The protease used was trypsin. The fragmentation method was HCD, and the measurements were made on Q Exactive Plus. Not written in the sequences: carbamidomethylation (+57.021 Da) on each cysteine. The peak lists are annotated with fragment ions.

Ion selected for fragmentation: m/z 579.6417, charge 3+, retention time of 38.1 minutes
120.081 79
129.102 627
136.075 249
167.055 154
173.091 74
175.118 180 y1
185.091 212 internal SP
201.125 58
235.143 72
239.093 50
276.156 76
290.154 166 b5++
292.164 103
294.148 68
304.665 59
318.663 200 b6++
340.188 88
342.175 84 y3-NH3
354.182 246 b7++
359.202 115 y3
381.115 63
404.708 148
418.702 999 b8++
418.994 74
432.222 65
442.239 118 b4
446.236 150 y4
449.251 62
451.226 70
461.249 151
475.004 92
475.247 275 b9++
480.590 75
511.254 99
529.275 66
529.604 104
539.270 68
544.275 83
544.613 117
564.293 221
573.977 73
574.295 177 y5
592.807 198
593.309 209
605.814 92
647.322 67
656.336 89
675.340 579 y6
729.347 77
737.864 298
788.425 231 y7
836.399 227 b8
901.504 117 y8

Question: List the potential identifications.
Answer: ARVDHGAEIITQSPSR
Probability correct: 99%

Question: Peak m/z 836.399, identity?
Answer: The peak at m/z 836.399 comes from b8, that is, the first 8 residues (ARVDHGAE), charge 1+.

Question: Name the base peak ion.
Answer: The ion b8++ accounts for m/z 418.702: the first 8 residues (ARVDHGAE), charge 2+.